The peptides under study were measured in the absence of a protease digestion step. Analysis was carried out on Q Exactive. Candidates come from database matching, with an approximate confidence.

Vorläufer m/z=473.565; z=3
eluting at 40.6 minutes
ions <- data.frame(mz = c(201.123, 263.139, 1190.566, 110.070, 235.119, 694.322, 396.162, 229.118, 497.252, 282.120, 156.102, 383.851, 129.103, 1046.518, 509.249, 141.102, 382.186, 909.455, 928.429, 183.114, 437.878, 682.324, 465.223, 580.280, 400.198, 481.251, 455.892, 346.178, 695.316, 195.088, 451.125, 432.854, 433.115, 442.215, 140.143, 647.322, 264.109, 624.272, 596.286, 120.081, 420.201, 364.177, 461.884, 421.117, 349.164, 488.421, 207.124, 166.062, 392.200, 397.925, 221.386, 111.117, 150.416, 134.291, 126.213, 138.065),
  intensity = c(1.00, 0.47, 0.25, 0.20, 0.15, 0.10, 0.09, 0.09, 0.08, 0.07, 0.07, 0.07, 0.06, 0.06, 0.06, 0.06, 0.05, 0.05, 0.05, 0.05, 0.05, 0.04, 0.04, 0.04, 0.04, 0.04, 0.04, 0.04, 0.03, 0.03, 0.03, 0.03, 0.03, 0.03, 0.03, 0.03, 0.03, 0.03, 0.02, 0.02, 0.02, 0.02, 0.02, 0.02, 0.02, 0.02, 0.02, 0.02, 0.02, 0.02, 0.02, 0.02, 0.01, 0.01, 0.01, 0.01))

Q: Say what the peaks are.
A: y2 +PF = 263.139, y3 +H = 400.198, y4 +P = 497.252, y6 +AN = 682.324, y8 +NL = 909.455, y9 +H = 1046.518, y11 +SG = 1190.566, b2 +DL = 229.118, b6 = 624.272, y3-H2O = 382.186, a2 = 201.123, int(GH) = 195.088, int(PH-CO) = 207.124, int(PH) = 235.119, int(SGH-H2O) = 264.109, int(SGH) = 282.120, int(NPH) = 349.164, int(SGHN) = 396.162, int(ANPH) = 420.201, H immonium = 110.070, F immonium = 120.081

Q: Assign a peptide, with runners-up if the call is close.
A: DLSGHNLANPHPF
Match confidence: almost certain, 99%
Other candidates: none

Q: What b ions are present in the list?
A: b2 and b6.

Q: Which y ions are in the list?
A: y2, y3, y4, y6, y8, y9 and y11.

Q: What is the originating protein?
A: Calsyntenin-1 (CLSTN1, O94985), residues 841 to 853.

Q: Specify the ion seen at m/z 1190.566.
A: The peak at m/z 1190.566 is assigned to y11, which represents the last 11 residues (SGHNLANPHPF), charge 1+.